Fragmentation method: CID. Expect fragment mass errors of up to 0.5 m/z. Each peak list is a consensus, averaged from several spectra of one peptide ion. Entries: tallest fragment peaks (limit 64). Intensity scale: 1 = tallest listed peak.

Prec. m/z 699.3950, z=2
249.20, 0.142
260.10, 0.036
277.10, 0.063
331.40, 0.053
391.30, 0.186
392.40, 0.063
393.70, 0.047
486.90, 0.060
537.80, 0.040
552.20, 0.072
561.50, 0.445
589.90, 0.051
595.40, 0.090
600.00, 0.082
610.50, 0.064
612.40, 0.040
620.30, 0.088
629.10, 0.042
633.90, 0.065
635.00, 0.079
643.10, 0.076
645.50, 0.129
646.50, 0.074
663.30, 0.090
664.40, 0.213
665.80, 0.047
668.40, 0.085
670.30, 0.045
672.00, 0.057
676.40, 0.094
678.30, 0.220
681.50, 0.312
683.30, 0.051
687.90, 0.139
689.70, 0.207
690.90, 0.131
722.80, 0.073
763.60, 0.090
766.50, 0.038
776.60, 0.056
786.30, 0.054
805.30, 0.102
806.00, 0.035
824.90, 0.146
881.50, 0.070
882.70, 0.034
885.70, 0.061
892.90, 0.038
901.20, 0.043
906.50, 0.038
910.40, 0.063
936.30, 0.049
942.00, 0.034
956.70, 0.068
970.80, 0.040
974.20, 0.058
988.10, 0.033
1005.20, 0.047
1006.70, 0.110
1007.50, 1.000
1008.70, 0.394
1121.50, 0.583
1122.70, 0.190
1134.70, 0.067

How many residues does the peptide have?
12 residues in total.

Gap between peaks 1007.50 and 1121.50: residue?
The step is 114.00; asparagine (N) has residue mass 114.04 and matches it.

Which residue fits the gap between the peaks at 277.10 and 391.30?
The observed gap, 114.20, agrees with the residue mass of asparagine (N), 114.04.

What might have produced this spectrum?
LYNPFYGLVALK, secure, 99%

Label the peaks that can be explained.
a2 = 249.20, y2 = 260.10, b2 = 277.10, b3 = 391.30, b3 iso1 = 392.40, y10²⁺ = 561.50, y7 = 763.60, y8 = 910.40, y9 = 1007.50, y10 = 1121.50, y10 iso1 = 1122.70

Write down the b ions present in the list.
b2 and b3.

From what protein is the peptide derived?
Suppressor of glycerol defect protein 1 (sgd1, O13971), residues 613 to 624.